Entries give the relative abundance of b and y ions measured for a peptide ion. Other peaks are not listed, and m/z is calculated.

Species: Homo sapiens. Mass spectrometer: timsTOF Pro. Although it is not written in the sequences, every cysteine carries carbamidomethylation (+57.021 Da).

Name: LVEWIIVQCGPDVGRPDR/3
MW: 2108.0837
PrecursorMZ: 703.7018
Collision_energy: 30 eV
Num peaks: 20
342.202 27 b3
350.198 26 y6 2+
387.199 19 y3
484.749 54 y9 2+
528.282 69 b4
543.300 41 y4
564.764 38 y10 2+
628.794 68 y11 2+
641.366 40 b5
678.328 61 y12 2+
699.390 29 y6
734.870 100 y13 2+
754.450 27 b6
791.412 73 y14 2+
814.417 21 y7
853.518 31 b7
884.452 60 y15 2+
948.973 58 y16 2+
968.491 18 y9
1256.580 19 y11

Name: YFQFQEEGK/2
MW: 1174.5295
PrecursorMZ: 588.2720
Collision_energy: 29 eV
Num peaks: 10
311.139 12 b2
333.177 44 y3
439.198 100 b3
462.219 56 y4
586.266 28 b4
590.278 93 y5
737.346 88 y6
843.367 66 b6
865.405 59 y7
1012.473 23 y8

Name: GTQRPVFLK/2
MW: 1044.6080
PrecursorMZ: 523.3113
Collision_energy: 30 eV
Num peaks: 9
407.265 84 y3
443.236 40 b4
540.289 18 b5
603.386 35 y5
639.357 100 b6
759.488 39 y6
786.426 81 b7
887.546 98 y7
899.510 31 b8

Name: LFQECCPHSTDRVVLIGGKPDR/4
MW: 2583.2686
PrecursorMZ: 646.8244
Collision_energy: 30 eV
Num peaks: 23
261.160 19 b2
387.199 96 y3
389.218 35 b3
428.256 48 y8 2+
515.294 58 y4
518.261 39 b4
572.315 56 y5
605.375 23 y11 2+
629.337 58 y6
713.412 52 y13 2+
742.421 43 y7
756.928 100 y14 2+
815.859 38 b13 2+
825.458 17 y15 2+
855.505 27 y8
865.393 49 b14 2+
873.984 43 y16 2+
953.999 23 y17 2+
954.573 40 y9
1034.015 61 y18 2+
1053.641 23 y10
1098.536 32 y19 2+
1099.546 67 b19 2+

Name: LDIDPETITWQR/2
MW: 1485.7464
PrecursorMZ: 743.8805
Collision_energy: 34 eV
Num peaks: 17
229.118 20 b2
303.178 30 y2
342.202 24 b3
457.229 95 b4
489.257 13 y3
554.282 14 b5
590.305 100 y4
683.325 40 b6
703.389 35 y5
784.372 14 b7
804.436 24 y6
897.456 25 b8
933.479 31 y7
998.504 32 b9
1030.532 79 y8
1145.559 32 y9
1258.643 17 y10

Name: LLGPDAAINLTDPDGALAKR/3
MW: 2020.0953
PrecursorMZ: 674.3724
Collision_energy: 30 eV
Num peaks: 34
227.175 33 b2
284.197 34 b3
308.200 29 y6 2+
365.714 36 y7 2+
374.251 25 y3
414.240 42 y8 2+
471.754 16 y9 2+
487.335 10 y4
522.278 20 y10 2+
558.372 25 y5
567.314 13 b6
578.820 100 y11 2+
615.394 62 y6
635.841 63 y12 2+
638.351 23 b7
692.383 16 y13 2+
727.902 24 y14 2+
730.421 26 y7
751.435 13 b8
763.420 33 y15 2+
820.934 30 y16 2+
827.473 13 y8
865.478 14 b9
869.460 32 y17 2+
897.971 59 y18 2+
942.500 9 y9
954.513 25 y19 2+
978.562 13 b10
1043.548 22 y10
1079.609 9 b11
1156.632 17 y11
1194.636 5 b12
1270.675 35 y12
1383.759 19 y13

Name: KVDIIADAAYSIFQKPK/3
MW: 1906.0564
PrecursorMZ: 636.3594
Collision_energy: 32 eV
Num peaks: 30
244.166 54 y2
343.198 29 b3
372.261 22 y3
378.219 31 b7 2+
380.739 43 y6 2+
413.737 71 b8 2+
456.282 27 b4
500.319 64 y4
505.787 38 y8 2+
541.306 19 y9 2+
569.366 25 b5
576.824 19 y10 2+
640.403 16 b6
647.388 100 y5
726.398 55 y13 2+
755.430 39 b7
760.472 13 y6
826.467 29 b8
840.454 25 y15 2+
847.504 42 y7
889.988 55 y16 2+
897.504 31 b9
1010.567 25 y8
1060.567 33 b10
1081.604 7 y9
1147.599 23 b11
1152.641 25 y10
1260.683 27 b12
1267.668 25 y11
1338.705 6 y12

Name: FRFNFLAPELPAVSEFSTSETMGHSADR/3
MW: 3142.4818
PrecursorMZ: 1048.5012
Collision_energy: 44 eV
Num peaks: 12
497.269 33 b8 2+
585.274 46 y5
639.773 16 y12 2+
642.295 65 y6
713.307 100 y13 2+
874.384 60 y8
1011.465 30 y19 2+
1090.458 73 y10
1160.031 52 y22 2+
1191.506 36 y11
1403.747 14 b12
1425.606 32 y13